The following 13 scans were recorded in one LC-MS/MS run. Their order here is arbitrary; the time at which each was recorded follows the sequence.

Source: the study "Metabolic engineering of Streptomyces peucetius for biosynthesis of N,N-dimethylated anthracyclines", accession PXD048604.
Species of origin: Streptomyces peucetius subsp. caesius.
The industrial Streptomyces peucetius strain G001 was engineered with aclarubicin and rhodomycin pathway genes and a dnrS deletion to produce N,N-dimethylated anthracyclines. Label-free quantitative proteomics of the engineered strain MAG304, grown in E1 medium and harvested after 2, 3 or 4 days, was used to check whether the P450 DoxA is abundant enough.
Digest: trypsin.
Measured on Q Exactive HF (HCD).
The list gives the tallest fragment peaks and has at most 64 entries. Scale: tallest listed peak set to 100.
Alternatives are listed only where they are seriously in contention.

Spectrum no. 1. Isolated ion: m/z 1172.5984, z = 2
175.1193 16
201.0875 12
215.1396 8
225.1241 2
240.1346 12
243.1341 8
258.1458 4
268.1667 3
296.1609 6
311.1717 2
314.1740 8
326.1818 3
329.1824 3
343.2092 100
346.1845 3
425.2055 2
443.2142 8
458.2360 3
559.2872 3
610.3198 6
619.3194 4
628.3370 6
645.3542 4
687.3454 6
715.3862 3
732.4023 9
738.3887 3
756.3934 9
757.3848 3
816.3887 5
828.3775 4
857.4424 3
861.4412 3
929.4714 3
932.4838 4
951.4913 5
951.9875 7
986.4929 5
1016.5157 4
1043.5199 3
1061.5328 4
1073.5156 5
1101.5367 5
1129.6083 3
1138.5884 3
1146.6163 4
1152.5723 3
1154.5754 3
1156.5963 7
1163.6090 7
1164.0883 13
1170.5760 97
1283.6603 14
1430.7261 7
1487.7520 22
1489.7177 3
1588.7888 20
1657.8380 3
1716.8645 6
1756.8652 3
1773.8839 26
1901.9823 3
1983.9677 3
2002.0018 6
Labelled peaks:
  175.1193 y1
  201.0875 AE internal
  215.1396 a2
  225.1241 b2-H2O
  240.1346 EK-H2O internal
  243.1341 b2
  258.1458 EK internal
  296.1609 b3-H2O
  311.1717 AEK-H2O internal
  314.1740 b3
  326.1818 y3-NH3
  329.1824 AEK internal
  343.2092 y3
  425.2055 b4-H2O
  443.2142 b4
  458.2360 y4
  559.2872 y5
  610.3198 b6-H2O
  628.3370 b6
  687.3454 y6
  738.3887 b7-H2O
  756.3934 b7
  816.3887 y7
  857.4424 b8
  929.4714 y8
  951.4913 y18++
  951.9875 y18++ isotope
  986.4929 y9
  1043.5199 b10-H2O
  1061.5328 b10
  1073.5156 y10
  1152.5723 y11-H2O
  1156.5963 b11-H2O
  1164.0883 precursor-NH3++
  1170.5760 y11
  1283.6603 y12
  1430.7261 y13
  1487.7520 y14
  1588.7888 y15
  1657.8380 b16
  1716.8645 y16
  1756.8652 y17-NH3
  1773.8839 y17
  1901.9823 y18
  1983.9677 b19-H2O
  2002.0018 b19
Possible peptides:
#1 ELAEKGQTGFIPSGIEQTDPAR (99%)
tR = 42.6 min

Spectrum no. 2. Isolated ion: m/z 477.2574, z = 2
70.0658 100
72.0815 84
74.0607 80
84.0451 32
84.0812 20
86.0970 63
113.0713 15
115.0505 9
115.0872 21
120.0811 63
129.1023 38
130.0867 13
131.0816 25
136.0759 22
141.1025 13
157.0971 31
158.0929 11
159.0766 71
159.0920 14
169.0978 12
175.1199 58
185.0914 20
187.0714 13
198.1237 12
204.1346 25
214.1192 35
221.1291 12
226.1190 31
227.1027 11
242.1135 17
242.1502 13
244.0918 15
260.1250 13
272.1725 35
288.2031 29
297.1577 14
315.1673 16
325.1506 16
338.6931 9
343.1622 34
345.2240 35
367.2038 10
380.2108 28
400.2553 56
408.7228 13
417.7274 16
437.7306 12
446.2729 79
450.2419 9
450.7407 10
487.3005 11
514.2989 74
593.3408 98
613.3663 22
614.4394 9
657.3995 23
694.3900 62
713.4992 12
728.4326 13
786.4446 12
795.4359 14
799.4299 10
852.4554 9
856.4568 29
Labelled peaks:
  74.0607 a1
  86.0970 immonium L/I
  120.0811 immonium F
  131.0816 a2
  158.0929 y1-NH3
  159.0766 b2
  175.1199 y1
  242.1135 b3-H2O
  260.1250 b3
  288.2031 y2
  338.6931 y6-H2O++
  343.1622 b4-H2O
  345.2240 y3
  417.7274 y8-H2O++
  446.2729 y4
  593.3408 y5
  694.3900 y6
  795.4359 y7
  852.4554 y8
Possible peptides:
#1 TGTTFTGLR (99%)
tR = 31.9 min

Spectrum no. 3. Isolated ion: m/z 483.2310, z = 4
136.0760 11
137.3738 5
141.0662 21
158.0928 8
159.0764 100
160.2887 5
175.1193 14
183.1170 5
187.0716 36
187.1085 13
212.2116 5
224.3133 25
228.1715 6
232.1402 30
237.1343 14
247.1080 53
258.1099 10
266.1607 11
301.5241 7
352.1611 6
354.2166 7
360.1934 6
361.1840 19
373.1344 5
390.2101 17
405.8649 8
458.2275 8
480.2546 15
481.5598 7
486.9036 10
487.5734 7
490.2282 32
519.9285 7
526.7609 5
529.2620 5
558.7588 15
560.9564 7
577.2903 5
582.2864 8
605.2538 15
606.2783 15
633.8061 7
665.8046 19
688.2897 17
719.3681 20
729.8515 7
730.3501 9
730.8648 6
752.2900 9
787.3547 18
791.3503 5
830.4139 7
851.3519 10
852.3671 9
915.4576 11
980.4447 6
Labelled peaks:
  158.0928 y1-NH3
  159.0764 a2
  175.1193 y1
  187.0716 b2
  228.1715 VK internal
  232.1402 y2
  237.1343 VH internal
  258.1099 b3
  266.1607 HK internal
  352.1611 DVH internal
  361.1840 y3
  373.1344 b4
  405.8649 y10+++
  458.2275 DVKD internal
  480.2546 KDVH internal
  486.9036 y12+++
  490.2282 y4
  519.9285 y13+++
  526.7609 y9-CH4SO++
  558.7588 y9++
  582.2864 b6-H2O
  605.2538 y5
  633.8061 y11-CH4SO++
  665.8046 y11++
  688.2897 y6-CH4SO
  729.8515 y12++
  730.3501 y12++ isotope
  752.2900 y6
  787.3547 y7-CH4SO
  851.3519 y7
  915.4576 y8-CH4SO
Possible peptides:
#1 DAADVKDVHKVM(+15.99)DEEGR (99%)
tR = 20.4 min

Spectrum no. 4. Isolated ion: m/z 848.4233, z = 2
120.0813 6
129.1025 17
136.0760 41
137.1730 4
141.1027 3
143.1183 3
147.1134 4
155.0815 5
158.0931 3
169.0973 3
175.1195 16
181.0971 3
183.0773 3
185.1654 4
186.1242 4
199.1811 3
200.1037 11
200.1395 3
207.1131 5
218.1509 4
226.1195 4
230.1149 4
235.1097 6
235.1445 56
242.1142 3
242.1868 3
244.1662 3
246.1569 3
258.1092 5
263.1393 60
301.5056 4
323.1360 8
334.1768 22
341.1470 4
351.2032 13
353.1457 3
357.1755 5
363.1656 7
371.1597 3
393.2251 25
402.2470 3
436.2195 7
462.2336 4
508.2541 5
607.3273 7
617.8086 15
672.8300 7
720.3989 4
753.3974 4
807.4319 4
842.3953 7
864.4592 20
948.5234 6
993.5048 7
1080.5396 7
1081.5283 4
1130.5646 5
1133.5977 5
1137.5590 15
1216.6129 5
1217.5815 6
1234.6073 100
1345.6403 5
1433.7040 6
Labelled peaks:
  120.0813 immonium F
  136.0760 immonium Y
  155.0815 PG internal
  158.0931 y1-NH3
  175.1195 y1
  200.1037 AQ internal
  207.1131 YA-CO internal
  226.1195 QP internal
  235.1097 YA internal
  235.1445 a2
  242.1142 PGS internal
  246.1569 y2
  263.1393 b2
  334.1768 b3
  363.1656 YAQ internal
  371.1597 PGSE internal
  393.2251 y3
  462.2336 b4
  508.2541 y4
  607.3273 y5
  617.8086 y12++
  672.8300 y13-H2O++
  720.3989 y6
  807.4319 y7
  864.4592 y8
  993.5048 y9
  1080.5396 y10
  1137.5590 y11
  1217.5815 y12-NH3
  1234.6073 y12
  1345.6403 y13-NH3
  1433.7040 y14
Possible peptides:
#1 VYAQPGSEGSIVDFAR (99%)
tR = 45.9 min

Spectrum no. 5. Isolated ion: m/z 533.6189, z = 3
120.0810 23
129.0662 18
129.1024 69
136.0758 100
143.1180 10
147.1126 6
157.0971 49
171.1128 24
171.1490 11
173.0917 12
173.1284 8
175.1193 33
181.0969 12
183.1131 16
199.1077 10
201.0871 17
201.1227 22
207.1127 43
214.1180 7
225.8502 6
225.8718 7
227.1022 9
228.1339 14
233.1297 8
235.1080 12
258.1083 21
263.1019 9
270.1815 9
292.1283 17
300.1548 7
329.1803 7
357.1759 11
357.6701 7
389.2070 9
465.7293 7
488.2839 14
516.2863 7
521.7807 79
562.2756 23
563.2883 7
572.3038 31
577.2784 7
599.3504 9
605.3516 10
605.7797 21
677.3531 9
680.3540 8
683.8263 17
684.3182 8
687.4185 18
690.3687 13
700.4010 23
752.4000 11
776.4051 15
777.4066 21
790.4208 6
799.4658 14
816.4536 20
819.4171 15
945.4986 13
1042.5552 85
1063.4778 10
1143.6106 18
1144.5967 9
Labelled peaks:
  129.0662 GA internal
  129.1024 a2
  157.0971 b2
  171.1128 TP-CO internal
  173.0917 AE-CO internal
  173.1284 VT-CO internal
  175.1193 y1
  181.0969 TP-H2O internal
  183.1131 VT-H2O internal
  199.1077 TP internal
  201.0871 AE internal
  201.1227 VT internal
  227.1022 PE internal
  228.1339 b3
  258.1083 GAE internal
  300.1548 AEV internal
  329.1803 a4
  357.1759 b4
  488.2839 y4
  521.7807 y9++
  572.3038 y10++
  599.3504 y5-NH3
  677.3531 b13++
  684.3182 PEEAKE internal
  687.4185 y6
  816.4536 y7
  945.4986 y8
  1042.5552 y9
  1143.6106 y10
Possible peptides:
#1 VGAEVTPEEAKELAR (99%)
tR = 33.0 min

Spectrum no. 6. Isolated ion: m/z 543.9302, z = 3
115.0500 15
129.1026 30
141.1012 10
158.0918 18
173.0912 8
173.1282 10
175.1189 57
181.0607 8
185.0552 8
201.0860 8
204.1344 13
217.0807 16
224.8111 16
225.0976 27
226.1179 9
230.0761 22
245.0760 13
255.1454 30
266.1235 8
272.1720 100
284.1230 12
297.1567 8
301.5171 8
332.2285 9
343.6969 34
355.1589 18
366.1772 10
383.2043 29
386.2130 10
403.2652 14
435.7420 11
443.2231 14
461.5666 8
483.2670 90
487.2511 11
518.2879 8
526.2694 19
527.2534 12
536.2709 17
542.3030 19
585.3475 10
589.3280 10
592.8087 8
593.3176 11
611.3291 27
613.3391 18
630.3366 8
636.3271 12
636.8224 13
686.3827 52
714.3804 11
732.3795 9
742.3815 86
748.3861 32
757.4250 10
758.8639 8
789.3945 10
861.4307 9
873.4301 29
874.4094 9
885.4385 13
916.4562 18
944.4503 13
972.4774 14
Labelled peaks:
  115.0500 b2
  158.0918 y1-NH3
  175.1189 y1
  230.0761 b3
  366.1772 y6-NH3++
  386.2130 y3
  443.2231 y7++
  483.2670 y4
  536.2709 y9++
  592.8087 y10++
  611.3291 y5
  636.3271 y11++
  748.3861 y6
  885.4385 y7
  972.4774 y8
Possible peptides:
#1 GGDESLVSHHQPPNR (99%)
tR = 20.0 min

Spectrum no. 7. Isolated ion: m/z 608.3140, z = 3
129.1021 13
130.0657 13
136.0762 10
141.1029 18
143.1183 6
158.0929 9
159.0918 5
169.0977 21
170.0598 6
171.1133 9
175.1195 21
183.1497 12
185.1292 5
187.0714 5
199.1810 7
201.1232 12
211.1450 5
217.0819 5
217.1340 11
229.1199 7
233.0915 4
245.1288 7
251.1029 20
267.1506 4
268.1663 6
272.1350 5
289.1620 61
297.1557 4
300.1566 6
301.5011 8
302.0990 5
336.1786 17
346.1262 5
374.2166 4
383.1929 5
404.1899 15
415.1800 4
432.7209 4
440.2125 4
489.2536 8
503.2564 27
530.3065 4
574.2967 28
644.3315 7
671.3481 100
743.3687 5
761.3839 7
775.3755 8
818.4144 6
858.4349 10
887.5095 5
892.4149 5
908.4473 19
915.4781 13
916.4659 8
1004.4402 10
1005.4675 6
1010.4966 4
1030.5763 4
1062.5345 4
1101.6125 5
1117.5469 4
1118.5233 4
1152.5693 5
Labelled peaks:
  141.1029 PA-CO internal
  143.1183 a2
  158.0929 y1-NH3
  169.0977 PA internal
  171.1133 b2
  175.1195 y1
  187.0714 GE internal
  217.1340 FP-CO internal
  245.1288 FP internal
  268.1663 PAV internal
  272.1350 y3-NH3
  289.1620 y3
  300.1566 b3
  302.0990 GED internal
  336.1786 y7++
  383.1929 PAVD internal
  404.1899 y4
  415.1800 b4
  440.2125 PAVDG internal
  489.2536 FPFP internal
  503.2564 y5
  574.2967 y6
  671.3481 y7
  743.3687 b7-H2O
  761.3839 b7
  818.4144 y8
  908.4473 b8
  915.4781 y9
  1062.5345 y10
  1152.5693 b10
Possible peptides:
#1 LGEDAKFFPFPAVDGGR (90%)
tR = 56.6 min

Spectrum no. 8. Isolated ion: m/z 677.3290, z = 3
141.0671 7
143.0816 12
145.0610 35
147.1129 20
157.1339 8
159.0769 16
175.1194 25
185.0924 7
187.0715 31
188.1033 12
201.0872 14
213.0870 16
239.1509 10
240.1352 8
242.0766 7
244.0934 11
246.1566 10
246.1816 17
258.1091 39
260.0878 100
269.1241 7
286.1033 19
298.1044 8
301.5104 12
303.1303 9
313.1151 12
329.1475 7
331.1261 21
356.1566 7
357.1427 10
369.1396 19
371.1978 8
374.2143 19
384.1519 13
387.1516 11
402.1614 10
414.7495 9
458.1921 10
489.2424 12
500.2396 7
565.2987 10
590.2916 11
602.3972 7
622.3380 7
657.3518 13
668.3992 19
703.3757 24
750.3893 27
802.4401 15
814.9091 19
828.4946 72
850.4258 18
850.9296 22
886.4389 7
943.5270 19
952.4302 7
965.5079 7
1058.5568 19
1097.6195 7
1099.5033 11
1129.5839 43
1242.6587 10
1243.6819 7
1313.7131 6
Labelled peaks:
  143.0816 AA internal
  145.0610 b2
  147.1129 y1
  159.0769 DA-CO internal
  185.0924 DP-CO internal
  187.0715 DA internal
  201.0872 AE internal
  213.0870 DP internal
  242.0766 b3-H2O
  244.0934 GDA internal
  246.1816 y2
  258.1091 DAA internal
  260.0878 b3
  303.1303 a4
  313.1151 b4-H2O
  329.1475 AAEG internal
  331.1261 b4
  384.1519 b5-H2O
  387.1516 DAAE internal
  402.1614 b5
  414.7495 y7++
  565.2987 y10++
  602.3972 y5
  657.3518 y12++
  750.3893 y14++
  814.9091 y15++
  828.4946 y7
  850.4258 y16++
  850.9296 y16++ isotope
  943.5270 y8
  1058.5568 y9
  1129.5839 y10
  1242.6587 y11
  1313.7131 y12
Possible peptides:
#1 SGDAAEGEAIADDPERTVVK (99%)
tR = 32.7 min

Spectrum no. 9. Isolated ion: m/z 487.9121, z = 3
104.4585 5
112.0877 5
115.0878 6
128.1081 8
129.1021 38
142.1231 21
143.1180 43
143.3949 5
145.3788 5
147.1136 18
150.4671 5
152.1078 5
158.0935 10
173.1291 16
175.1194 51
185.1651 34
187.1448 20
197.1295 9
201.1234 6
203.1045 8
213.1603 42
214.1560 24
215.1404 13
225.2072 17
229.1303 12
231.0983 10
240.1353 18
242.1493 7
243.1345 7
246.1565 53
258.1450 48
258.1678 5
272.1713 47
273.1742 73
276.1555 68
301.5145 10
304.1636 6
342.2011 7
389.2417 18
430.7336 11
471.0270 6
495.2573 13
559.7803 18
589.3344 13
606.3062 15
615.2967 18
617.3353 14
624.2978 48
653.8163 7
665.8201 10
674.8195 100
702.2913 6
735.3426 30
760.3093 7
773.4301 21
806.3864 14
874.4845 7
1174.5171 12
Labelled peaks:
  112.0877 immonium R-NH3
  158.0935 y1-NH3
  175.1194 y1
  187.1448 a2
  197.1295 b2-H2O
  215.1404 b2
  304.1636 y2
  430.7336 y7++
  495.2573 y8++
  559.7803 y9++
  589.3344 y5
  615.2967 y10-H2O++
  624.2978 y10++
  665.8201 y11-H2O++
  674.8195 y11++
Possible peptides:
#1 ITEEERDATLER (99%)
tR = 22.6 min

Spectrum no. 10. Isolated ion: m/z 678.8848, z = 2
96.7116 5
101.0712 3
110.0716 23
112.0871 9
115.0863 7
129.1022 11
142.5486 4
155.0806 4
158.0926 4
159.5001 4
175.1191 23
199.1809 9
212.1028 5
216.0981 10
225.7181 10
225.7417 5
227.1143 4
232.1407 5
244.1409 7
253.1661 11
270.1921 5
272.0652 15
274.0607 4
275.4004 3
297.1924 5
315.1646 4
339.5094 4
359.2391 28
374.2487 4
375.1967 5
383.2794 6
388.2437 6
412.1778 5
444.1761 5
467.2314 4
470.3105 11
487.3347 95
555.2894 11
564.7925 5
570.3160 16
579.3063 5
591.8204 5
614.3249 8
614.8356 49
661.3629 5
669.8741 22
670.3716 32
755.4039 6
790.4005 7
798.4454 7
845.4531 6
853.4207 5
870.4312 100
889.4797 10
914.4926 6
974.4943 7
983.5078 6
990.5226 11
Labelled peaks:
  112.0871 immonium R-NH3
  129.1022 y1-H2O
  199.1809 a2
  270.1921 LR internal
  374.2487 y3
  383.2794 b3
  470.3105 y4-NH3
  487.3347 y4
  570.3160 b9++
  669.8741 precursor-H2O++
  670.3716 precursor-NH3++
  755.4039 b6
  845.4531 y7
  853.4207 b7-NH3
  870.4312 b7
  974.4943 y8
  983.5078 b8
Possible peptides:
#1 LLRENEDLRAK (99%)
tR = 21.8 min

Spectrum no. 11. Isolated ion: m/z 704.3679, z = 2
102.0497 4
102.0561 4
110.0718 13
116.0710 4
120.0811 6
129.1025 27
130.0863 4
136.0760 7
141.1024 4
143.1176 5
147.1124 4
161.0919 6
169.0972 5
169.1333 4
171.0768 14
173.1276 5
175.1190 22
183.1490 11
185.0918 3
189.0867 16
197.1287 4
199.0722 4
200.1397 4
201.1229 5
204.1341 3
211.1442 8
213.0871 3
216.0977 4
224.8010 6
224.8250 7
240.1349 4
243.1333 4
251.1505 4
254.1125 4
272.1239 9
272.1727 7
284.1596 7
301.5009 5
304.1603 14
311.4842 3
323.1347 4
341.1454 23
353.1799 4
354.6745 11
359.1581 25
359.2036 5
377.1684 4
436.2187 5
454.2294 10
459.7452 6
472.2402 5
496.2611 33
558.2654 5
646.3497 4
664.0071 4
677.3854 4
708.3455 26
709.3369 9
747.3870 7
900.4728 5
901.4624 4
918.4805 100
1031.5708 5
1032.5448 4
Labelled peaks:
  110.0718 immonium H
  161.0919 a2
  171.0768 b2-H2O
  173.1276 SL-CO internal
  175.1190 y1
  183.1490 LP-CO internal
  185.0918 SP internal
  189.0867 b2
  201.1229 SL internal
  211.1442 LP internal
  213.0871 PD internal
  272.1239 b3-H2O
  272.1727 y2
  354.6745 y6++
  359.1581 b4-H2O
  359.2036 y3
  377.1684 b4
  459.7452 y8++
  472.2402 b5-H2O
  496.2611 y4
  708.3455 y6
  900.4728 y8-H2O
  901.4624 y8-NH3
  918.4805 y8
  1031.5708 y9
Possible peptides:
#1 STTSLPLPDHSPR (99%)
tR = 32.3 min

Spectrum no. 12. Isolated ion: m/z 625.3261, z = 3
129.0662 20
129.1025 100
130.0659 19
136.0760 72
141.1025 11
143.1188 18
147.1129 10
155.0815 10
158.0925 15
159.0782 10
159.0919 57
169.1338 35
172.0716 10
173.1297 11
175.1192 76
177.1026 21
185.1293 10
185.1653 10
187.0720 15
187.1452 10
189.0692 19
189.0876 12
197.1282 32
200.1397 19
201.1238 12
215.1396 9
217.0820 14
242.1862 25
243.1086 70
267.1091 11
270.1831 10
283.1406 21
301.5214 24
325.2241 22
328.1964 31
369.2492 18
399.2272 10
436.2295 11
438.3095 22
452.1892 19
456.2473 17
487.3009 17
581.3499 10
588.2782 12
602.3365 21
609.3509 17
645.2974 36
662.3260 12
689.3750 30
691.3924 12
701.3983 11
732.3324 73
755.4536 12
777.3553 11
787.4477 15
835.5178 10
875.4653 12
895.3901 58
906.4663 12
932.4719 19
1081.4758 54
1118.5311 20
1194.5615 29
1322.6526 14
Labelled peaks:
  129.0662 b2
  136.0760 immonium Y
  158.0925 y1-NH3
  159.0919 immonium W
  175.1192 y1
  243.1086 b3
  325.2241 PVK internal
  438.3095 LPVK internal
  588.2782 y4
  645.2974 y5
  732.3324 y6
  787.4477 PVKLWY internal
  895.3901 y7
  1081.4758 y8
  1194.5615 y9
  1322.6526 y10
Possible peptides:
#1 AGNLPVKLWYSGSYYR (99%)
tR = 51.1 min

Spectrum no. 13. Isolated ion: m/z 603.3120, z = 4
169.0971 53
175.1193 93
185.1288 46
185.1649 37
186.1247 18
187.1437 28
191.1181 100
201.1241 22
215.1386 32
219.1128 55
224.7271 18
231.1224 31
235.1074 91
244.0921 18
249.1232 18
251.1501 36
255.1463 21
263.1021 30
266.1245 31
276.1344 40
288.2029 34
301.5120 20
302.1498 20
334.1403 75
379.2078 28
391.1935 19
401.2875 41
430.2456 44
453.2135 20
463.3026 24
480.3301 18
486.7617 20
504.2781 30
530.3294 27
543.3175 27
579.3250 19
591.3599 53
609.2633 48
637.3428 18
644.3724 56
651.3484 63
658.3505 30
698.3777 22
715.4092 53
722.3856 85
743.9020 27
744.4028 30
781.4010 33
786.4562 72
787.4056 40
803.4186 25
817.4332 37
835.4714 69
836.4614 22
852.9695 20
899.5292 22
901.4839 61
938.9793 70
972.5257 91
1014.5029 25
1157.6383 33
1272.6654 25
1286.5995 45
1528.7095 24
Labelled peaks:
  175.1193 y1
  191.1181 a2
  219.1128 b2
  334.1403 b3
  391.1935 y3
  486.7617 y8++
  504.2781 y4
  579.3250 y10++
  609.2633 b5
  651.3484 y5
  722.3856 y6
  743.9020 y13++
  744.4028 y13++ isotope
  817.4332 y14++
  835.4714 y7
  852.9695 y15++
  901.4839 y16++
  972.5257 y8
  1157.6383 y10
  1272.6654 y11
Possible peptides:
#1 FADFQPAFTLDGKHLAFLSER (99%)
tR = 61.5 min